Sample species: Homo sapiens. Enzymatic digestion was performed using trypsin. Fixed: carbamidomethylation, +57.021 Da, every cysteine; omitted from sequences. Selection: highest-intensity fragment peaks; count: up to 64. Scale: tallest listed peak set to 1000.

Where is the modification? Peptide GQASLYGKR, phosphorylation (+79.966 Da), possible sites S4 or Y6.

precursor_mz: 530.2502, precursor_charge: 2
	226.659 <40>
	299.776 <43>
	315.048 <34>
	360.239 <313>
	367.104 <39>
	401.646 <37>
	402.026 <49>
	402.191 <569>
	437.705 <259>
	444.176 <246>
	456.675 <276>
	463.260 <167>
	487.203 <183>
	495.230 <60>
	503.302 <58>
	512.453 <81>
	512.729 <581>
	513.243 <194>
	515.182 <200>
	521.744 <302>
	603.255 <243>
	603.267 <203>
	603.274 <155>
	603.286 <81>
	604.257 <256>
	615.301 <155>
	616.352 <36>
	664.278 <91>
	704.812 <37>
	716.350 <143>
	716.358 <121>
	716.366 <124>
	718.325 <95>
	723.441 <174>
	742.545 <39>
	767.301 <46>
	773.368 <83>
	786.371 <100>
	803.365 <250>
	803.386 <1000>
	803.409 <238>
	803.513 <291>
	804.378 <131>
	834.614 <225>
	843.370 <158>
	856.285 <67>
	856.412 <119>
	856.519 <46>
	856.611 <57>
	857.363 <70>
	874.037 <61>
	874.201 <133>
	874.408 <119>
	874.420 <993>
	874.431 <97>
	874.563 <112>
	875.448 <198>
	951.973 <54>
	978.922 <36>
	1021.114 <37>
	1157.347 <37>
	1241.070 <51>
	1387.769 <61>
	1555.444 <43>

The answer is Y6, corresponding to GQASLY(ph)GKR. The site that agrees with y(4) at 603.267 and y(5) at 716.350 is Y6 and not S4.

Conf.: fairly confident, 90%
Assigned peaks: 360.239 = y(3) | 402.191 = y(6)²⁺ | 437.705 = y(7)²⁺ | 521.744 = prec-NH3²⁺ | 603.267 = y(4) | 716.350 = y(5) | 803.386 = y(6) | 856.412 = y(7)-H2O | 874.420 = y(7)